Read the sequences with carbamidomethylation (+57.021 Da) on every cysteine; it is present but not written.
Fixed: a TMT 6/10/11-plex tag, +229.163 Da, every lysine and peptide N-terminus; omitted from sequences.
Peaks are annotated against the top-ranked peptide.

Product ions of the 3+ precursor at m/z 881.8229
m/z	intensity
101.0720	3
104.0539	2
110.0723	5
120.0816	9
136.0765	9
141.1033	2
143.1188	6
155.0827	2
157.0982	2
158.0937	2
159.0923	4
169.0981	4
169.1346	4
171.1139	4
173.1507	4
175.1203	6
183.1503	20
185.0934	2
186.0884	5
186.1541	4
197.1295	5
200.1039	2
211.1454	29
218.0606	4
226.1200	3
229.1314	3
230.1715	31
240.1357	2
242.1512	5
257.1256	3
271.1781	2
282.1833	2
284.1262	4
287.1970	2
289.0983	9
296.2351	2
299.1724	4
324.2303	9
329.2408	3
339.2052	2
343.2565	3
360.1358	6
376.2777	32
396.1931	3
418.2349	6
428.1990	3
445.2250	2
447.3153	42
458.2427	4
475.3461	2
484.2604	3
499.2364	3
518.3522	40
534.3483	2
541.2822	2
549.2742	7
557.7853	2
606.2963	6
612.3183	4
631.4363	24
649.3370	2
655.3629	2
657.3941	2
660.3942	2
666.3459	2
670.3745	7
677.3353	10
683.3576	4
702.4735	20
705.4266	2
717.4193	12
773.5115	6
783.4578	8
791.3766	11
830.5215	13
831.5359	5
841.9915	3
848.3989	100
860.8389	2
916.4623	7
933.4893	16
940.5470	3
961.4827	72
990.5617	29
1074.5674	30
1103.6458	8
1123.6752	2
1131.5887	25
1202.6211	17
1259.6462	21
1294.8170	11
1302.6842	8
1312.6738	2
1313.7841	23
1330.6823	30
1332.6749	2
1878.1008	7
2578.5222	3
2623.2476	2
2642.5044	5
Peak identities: {"imm M": 104.0539, "int(AP-CO)": 141.1033, "int(GI-CO)": 143.1188, "int(AN-CO)": 158.0937, "int(AP)": 169.0981, "int(GI)": 171.1139, "int(PL-CO)": 183.1503, "int(AN)": 186.0884, "int(AGA)": 200.1039, "int(PL)": 211.1454, "int(CG)": 218.0606, "int(GAP)": 226.1200, "intact tag": 230.1715, "int(LGA)": 242.1512, "int(GAGA)": 257.1256, "int(APL)": 282.1833, "int(CGA)": 289.0983, "int(LGAG)": 299.1724, "int(PLI)": 324.2303, "int(GAPL)": 339.2052, "int(CGAA)": 360.1358, "y(1)": 376.2777, "b(2)": 418.2349, "y(2)": 447.3153, "int(PLIC)": 484.2604, "y(3)": 518.3522, "int(PLICG)": 541.2822, "b(3)": 549.2742, "b(4)": 606.2963, "int(PLICGA)": 612.3183, "y(4)": 631.4363, "a(5)": 649.3370, "y(11)++": 657.3941, "b(5)": 677.3353, "y(5)": 702.4735, "y(6)": 773.5115, "b(6)": 791.3766, "y(16)++": 841.9915, "b(7)": 848.3989, "a(8)": 933.4893, "b(8)": 961.4827, "y(8)": 990.5617, "b(9)": 1074.5674, "y(9)": 1103.6458, "b(10)": 1131.5887, "b(11)": 1202.6211, "b(12)": 1259.6462, "a(13)": 1302.6842, "b(13)-H2O": 1312.6738, "y(11)": 1313.7841, "b(13)": 1330.6823}
Call: GMMGANGILGAGAPLICGAALAAK (confidence 0.99)
Elemental formula: C109[13C]8H201N29[15N]2O31S3
Theoretical neutral mass: 2642.4476 Da
Bonds covered: 20 of 23
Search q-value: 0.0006
Order not fixed by the main ion series: G1-M2, P14-L15, C17-G18

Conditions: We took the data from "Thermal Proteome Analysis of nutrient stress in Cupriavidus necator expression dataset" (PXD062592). Biological source: Cupriavidus necator H16. Recorded for this sample: strain: H16; material: cells. For digestion, trypsin was used. The instrument used was Q Exactive. The software merged each recognised isotope cluster into one peak at charge 1.